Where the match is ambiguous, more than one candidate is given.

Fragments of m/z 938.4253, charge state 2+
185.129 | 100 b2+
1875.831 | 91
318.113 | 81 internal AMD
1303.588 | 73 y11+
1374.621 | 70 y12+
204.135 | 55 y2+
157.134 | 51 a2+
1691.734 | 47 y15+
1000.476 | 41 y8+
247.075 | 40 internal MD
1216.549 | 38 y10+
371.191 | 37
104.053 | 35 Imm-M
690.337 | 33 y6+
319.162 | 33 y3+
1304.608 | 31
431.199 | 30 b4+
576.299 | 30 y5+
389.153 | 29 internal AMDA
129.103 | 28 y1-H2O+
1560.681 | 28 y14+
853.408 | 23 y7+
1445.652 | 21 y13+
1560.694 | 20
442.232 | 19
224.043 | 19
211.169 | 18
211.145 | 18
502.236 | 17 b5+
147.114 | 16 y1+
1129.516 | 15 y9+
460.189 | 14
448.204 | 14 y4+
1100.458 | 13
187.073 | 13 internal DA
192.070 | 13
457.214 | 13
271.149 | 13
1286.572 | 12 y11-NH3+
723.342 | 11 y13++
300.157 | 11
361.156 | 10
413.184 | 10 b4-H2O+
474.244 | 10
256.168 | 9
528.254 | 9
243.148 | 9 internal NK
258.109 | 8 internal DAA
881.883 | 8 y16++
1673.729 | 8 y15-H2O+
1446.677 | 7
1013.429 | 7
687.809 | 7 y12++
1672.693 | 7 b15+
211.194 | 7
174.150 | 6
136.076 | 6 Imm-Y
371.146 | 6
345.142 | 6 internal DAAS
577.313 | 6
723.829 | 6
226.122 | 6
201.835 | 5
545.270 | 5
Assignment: LAMDAASSEFYNKEDGK
Confidence: 99%
Close rivals: n/a
Calculated monoisotopic mass: 1874.8356 Da
Bonds covered: 16 of 16
Stretches of unproven order: none

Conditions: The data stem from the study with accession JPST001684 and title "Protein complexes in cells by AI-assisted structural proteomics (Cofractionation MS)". The specimen is from Bacillus subtilis subsp. subtilis str. 168. Recorded for this sample: strain: 168. Proteolytic enzyme: trypsin. Analysis was carried out on Q Exactive.